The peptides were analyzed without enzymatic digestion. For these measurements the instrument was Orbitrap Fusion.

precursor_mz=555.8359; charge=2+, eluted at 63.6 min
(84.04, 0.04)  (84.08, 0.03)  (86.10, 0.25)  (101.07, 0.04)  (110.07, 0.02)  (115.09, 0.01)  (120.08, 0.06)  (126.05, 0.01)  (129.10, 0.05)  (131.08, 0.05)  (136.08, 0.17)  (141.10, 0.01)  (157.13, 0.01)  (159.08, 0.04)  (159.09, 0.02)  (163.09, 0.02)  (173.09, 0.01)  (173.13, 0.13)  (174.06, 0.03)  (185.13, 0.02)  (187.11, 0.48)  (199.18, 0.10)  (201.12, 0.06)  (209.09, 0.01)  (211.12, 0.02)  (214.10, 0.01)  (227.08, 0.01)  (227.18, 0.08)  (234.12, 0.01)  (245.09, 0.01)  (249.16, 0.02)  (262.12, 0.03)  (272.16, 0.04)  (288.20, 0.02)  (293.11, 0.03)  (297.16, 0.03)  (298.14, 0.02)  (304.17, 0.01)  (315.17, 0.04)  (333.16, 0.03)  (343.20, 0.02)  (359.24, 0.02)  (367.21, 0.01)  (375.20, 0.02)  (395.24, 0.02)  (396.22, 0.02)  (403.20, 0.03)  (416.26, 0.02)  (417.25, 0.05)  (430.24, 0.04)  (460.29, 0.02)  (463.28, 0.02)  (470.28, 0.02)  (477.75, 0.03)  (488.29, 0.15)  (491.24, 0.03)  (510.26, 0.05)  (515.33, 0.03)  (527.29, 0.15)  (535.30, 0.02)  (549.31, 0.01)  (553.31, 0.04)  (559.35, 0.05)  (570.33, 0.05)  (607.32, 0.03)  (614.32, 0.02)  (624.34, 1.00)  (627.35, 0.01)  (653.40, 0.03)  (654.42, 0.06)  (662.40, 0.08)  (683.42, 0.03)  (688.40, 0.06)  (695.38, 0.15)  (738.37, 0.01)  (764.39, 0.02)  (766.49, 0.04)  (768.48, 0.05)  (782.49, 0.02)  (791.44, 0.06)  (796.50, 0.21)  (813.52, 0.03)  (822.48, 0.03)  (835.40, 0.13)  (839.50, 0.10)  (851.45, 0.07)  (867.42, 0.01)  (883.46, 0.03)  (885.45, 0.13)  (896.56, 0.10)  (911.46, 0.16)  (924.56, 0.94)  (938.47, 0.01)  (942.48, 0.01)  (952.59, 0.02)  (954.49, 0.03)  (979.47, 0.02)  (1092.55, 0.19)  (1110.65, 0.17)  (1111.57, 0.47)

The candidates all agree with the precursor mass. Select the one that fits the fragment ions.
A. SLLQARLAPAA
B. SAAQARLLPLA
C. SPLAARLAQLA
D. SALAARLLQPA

Answer: D, SALAARLLQPA.

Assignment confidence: very strong
Labelled peaks:
924.56	b9
187.11	y2
86.10	Imm-L/I
796.50	b8
896.56	a9
839.50	y8
768.48	y7
570.33	b6
131.08	a2
101.07	Imm-Q
315.17	y3
553.31	b6-NH3
272.16	b3
84.04	Imm-Q-NH3
159.08	b2
683.42	b7
822.48	y8-NH3
297.16	y3-H2O
952.59	y9
298.14	y3-NH3
343.20	b4
396.22	b5-H2O
Probable second peptide in the scan: LLWAPPPSRA/2 at m/z 554.32, with b2 227.18, y4 430.24, y5 527.29, y6 624.34, y7 695.38